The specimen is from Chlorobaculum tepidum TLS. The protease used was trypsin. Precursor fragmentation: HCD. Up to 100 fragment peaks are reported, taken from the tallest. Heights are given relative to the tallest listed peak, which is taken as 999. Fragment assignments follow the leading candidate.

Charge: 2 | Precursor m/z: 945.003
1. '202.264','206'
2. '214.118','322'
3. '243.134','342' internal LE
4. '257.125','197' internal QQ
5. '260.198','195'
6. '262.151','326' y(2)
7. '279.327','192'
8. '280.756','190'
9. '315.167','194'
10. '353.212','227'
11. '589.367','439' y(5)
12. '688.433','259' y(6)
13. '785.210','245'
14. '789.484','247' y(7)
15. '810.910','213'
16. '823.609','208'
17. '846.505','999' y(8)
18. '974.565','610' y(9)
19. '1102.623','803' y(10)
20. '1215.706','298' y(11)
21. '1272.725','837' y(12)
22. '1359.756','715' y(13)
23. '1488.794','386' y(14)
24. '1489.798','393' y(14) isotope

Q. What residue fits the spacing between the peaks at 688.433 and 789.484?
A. That is a gap of 101.051, so it matches threonine (T) (residue mass 101.048).

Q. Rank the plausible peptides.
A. SALEESGLQQGTVTLLSR [near certain, 99%]

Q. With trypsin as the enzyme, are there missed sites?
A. No missed sites.

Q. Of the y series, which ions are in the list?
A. y2, y5, y6, y7, y8, y9, y10, y11, y12, y13 and y14.